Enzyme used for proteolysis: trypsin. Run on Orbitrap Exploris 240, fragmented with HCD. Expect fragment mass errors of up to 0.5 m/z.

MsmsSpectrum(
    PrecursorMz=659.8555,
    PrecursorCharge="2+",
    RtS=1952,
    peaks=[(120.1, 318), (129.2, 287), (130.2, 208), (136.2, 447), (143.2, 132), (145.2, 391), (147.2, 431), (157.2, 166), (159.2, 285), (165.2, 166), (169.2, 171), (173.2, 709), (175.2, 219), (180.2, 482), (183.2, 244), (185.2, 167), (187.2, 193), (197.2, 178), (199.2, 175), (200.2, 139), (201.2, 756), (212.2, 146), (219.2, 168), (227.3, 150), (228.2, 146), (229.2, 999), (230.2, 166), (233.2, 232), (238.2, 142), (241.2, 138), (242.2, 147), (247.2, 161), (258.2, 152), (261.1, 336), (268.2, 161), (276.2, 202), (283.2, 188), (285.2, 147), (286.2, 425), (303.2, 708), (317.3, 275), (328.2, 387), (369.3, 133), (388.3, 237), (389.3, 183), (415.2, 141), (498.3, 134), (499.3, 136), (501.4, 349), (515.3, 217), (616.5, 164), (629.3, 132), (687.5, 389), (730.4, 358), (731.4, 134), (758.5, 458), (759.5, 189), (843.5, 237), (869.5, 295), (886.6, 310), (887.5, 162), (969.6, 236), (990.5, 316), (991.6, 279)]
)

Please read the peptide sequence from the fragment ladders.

The uncharged mass of the precursor at m/z 659.8555 (2+) is 1317.696 Da.

The y ions, taken from the C-terminus, build up from water plus a proton (19.018):
y1 147.2: +128.2 = K/Q
y3 317.3: +170.1 = a gap that may be A + V, or G + L/I (this step gives no order)
y4 388.3: +71.0 = A
y5 501.4: +113.1 = L/I
y6 616.5: +115.1 = D
y7 687.5: +71.0 = A
y8 758.5: +71.0 = A
y9 886.6: +128.1 = K/Q
Remainder from the last y ion to MH+: 432.1 = residues left unassigned

b series, N-terminal end first, starting from the mass of a proton (1.007):
b2 173.2: +172.2 = a gap that may be A + T, or D + G (this step gives no order)
b3 286.2: +113.0 = L/I

The complement of y 886.6 lies 146.9 from b 286.2: perhaps F, or M(+15.99)

Together the steps give [172.2]L[146.9](K/Q)AADLA[170.1](K/Q), with each open stretch written as its mass. Mass does not tell L from I, so L stands for either.

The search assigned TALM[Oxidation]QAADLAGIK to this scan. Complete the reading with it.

172.2: TA, 172.085 by calculation
146.9: M[Oxidation], 147.035 by calculation
170.1: GI, 170.106 by calculation
Total: 1317.696 Da calculated, 1317.696 Da from the precursor.

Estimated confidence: 99%
What each peak is: 173.2 is b_2, 758.5 is y_8, 147.2 is y_1, 286.2 is b_3, 145.2 is a_2, 687.5 is y_7, 501.4 is y_5, 886.6 is y_9, 869.5 is y_9-17, 129.2 is y_1-18, 317.3 is y_3, 388.3 is y_4, 759.5 is y_8 isotope, 616.5 is y_6, 887.5 is y_9 isotope, 268.2 is b_3-18, 258.2 is a_3, 415.2 is b_4-18